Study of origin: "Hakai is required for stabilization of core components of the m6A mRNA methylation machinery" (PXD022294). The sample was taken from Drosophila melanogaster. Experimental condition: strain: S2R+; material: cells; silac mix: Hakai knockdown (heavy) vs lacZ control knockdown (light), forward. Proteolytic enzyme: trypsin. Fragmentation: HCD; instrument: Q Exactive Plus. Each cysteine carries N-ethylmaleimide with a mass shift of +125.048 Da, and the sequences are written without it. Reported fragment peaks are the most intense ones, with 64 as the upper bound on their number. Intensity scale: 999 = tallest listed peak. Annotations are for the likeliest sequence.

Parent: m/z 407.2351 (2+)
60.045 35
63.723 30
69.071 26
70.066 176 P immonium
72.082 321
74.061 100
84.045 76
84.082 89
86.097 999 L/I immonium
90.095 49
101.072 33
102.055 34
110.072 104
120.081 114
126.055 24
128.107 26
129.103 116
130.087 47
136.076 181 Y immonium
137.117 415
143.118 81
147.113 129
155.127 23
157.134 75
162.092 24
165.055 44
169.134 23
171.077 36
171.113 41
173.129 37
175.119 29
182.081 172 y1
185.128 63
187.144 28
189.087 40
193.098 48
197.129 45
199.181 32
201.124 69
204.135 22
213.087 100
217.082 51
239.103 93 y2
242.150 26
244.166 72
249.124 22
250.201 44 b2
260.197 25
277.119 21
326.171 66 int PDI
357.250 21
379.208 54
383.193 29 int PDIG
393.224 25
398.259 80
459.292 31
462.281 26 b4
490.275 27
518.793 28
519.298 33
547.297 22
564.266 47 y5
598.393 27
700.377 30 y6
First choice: IK[+8.0142]PDIGY (prob. 75%)
Precursor neutral mass: 812.456 Da